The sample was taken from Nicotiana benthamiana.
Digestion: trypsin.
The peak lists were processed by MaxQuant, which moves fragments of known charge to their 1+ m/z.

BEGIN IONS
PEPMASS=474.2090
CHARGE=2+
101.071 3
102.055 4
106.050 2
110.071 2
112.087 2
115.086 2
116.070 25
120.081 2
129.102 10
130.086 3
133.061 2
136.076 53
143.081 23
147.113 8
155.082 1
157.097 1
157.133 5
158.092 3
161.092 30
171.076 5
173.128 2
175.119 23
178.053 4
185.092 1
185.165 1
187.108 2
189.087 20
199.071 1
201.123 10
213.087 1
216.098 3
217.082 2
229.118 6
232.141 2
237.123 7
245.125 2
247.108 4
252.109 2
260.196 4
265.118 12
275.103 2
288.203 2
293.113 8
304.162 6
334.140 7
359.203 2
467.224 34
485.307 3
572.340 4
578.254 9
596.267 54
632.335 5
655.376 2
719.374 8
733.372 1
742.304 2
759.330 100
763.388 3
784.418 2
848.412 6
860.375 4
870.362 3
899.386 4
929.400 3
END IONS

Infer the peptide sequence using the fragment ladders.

The neutral mass calculated from the precursor m/z 474.2090 and charge 2+ is 946.403 Da.

Start at 19.018 (water plus a proton) and follow the y series from the C-terminus:
y1 175.119: +156.101 = R
y2 304.162: +129.043 = E
y3 467.224: +163.062 = Y
y4 596.267: +129.043 = E
y5 759.330: +163.063 = Y
y6 860.375: +101.045 = T
Gap from the last y ion to MH+: 87.04 = S

Match = STYEYER, mass (calc.) = 946.403 Da.

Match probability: 0.99
What each peak is:
759.330 → y(5)
596.267 → y(4)
136.076 → imm. Y
467.224 → y(3)
161.092 → a(2)
175.119 → y(1)
189.087 → b(2)
265.118 → internal TY
578.254 → y(4)-H2O
293.113 → internal YE
237.123 → internal TY-CO
334.140 → b(3)-H2O
304.162 → y(2)
171.076 → b(2)-H2O
247.108 → internal TY-H2O
102.055 → imm. E
860.375 → y(6)
158.092 → y(1)-NH3
275.103 → internal YE-H2O
742.304 → y(5)-NH3
112.087 → imm. R-NH3